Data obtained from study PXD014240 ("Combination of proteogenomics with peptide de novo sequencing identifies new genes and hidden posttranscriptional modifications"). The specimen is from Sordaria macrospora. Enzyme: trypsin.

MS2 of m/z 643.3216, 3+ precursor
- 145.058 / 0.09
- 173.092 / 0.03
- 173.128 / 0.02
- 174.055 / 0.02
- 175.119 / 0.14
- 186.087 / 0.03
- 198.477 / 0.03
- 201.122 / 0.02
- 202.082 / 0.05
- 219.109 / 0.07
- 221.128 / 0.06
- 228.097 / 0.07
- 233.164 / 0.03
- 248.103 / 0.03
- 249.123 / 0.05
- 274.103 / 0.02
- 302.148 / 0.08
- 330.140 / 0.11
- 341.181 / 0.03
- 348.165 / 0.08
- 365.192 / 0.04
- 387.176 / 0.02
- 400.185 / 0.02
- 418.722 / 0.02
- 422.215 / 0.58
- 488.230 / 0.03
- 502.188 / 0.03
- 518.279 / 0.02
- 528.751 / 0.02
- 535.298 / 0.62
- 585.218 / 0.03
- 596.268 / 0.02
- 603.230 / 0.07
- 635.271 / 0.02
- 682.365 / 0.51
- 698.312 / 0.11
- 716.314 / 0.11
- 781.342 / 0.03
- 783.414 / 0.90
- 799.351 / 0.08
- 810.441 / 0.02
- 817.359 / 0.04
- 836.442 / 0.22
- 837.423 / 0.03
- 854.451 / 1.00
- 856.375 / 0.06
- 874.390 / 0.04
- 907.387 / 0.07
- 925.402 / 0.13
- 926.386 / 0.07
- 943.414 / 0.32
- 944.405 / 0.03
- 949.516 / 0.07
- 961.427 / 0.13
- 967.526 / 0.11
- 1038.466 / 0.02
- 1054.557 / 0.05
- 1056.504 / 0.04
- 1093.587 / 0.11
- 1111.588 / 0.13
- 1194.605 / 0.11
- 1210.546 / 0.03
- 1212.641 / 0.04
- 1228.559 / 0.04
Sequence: SGGQGDTLTGSIATFLGW(+3.99)R, high
Mods: oxidation to kynurenine on W18; Theoretical neutral mass: 1926.9436 Da; Precursor mass error: -0.3 ppm; Share of listed intensity explained: 88%
Peak annotations: b2 (145.058), internal AT (173.092), internal SI-CO (173.128), y1 (175.119), internal GQ (186.087), internal SI (201.122), b3 (202.082), internal TF-CO (221.128), internal GW(+3.99) (248.103), internal TF (249.123), internal GDT (274.103), a4 (302.148), b4 (330.140), y2-NH3 (348.165), y2 (365.192), y7-H2O 2+ (418.722), y3 (422.215), b6 (502.188), y4-NH3 (518.279), y4 (535.298), b7-H2O (585.218), b7 (603.230), y5 (682.365), b8-H2O (698.312), b8 (716.314), y6 (783.414), b9-H2O (799.351), b9 (817.359), y7-H2O (836.442), y7-NH3 (837.423), y7 (854.451), b10-H2O (856.375), b10 (874.390), b11-H2O (943.414), b11-NH3 (944.405), y8-H2O (949.516), b11 (961.427), y8 (967.526), y9 (1054.557), b12-H2O (1056.504), y10-H2O (1093.587), y10 (1111.588), y11 (1212.641)